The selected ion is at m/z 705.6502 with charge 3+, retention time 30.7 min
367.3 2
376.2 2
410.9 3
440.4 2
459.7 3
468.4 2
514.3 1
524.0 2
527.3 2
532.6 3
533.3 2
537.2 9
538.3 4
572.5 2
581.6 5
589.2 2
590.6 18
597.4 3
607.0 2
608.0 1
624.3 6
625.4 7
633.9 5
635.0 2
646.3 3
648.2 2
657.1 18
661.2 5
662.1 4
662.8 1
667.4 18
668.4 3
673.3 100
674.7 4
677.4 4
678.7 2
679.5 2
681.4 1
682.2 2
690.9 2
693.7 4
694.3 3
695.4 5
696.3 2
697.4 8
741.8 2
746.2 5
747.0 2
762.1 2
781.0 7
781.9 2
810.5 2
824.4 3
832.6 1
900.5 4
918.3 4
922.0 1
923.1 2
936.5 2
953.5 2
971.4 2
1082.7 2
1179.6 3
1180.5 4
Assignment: (+229.16)-VS(+79.97)EHSSPEEEASPHQR, probability 55% or (+229.16)-VSEHS(+79.97)SPEEEASPHQR, probability 30% or (+229.16)-VSEHSS(+79.97)PEEEASPHQR, probability 10%
The site of the modification is ambiguous.
Protein: Protein phosphatase 1 regulatory subunit 1B (Ppp1r1b, Q60829) | Position in protein: 41-56 | Observed mass: 2113.929 Da
Assignments, taking the likeliest candidate:
537.2	y4
624.3	y5
695.4	y6
824.4	y7
953.5	y8
1179.6	y10
590.6	y10^2+
633.9	y11^2+
810.5	y14^2+
646.3	b9^2+
918.3	b6-18
697.4	b11-98^2+
673.3	precursor-98^3+
538.3	y4 13C
696.3	y6 13C

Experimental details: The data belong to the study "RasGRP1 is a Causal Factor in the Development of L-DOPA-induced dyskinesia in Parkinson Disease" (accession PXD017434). The sample was obtained from Mus musculus. Sample conditions: material: striatum; treatment: L-DOPA; extract: phosphopeptide enrichment (Fe-NTA). Proteins were digested with trypsin. Setup: Orbitrap Fusion, CID. Expect fragment mass errors of up to 0.5 m/z.